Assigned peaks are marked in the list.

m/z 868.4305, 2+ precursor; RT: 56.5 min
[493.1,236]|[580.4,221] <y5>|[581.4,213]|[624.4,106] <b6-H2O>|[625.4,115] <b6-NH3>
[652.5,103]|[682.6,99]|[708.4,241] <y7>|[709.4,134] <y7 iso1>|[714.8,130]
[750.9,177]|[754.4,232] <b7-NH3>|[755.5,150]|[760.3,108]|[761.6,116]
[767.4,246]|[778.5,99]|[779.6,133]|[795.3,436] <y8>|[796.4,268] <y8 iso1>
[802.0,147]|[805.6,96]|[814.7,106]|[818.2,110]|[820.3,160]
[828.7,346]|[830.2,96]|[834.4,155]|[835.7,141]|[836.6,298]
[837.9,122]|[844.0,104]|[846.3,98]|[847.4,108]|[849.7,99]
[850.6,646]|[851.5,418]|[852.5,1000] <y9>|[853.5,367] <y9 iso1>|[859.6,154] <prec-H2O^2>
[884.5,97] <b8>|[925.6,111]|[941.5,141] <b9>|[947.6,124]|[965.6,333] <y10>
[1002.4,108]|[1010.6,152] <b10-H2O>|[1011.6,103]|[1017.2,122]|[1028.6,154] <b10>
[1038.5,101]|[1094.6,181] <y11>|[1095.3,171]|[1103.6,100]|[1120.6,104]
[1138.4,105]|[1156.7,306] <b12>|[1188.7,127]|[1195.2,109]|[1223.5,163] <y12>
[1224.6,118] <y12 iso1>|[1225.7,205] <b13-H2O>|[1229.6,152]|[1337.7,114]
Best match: ANTILEELGSGASAQM[+15.9949]K - 0.99
Modified residues: oxidation on M16; Calculated mass: 1734.8458 Da; Error: +0.4 ppm; Observed mass: 1734.846 Da

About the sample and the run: Cleavage enzyme: trypsin. The measurements used LTQ Orbitrap Velos as the mass spectrometer and CID for fragmentation. Fragments were measured at unit resolution, so match them within 0.5 m/z.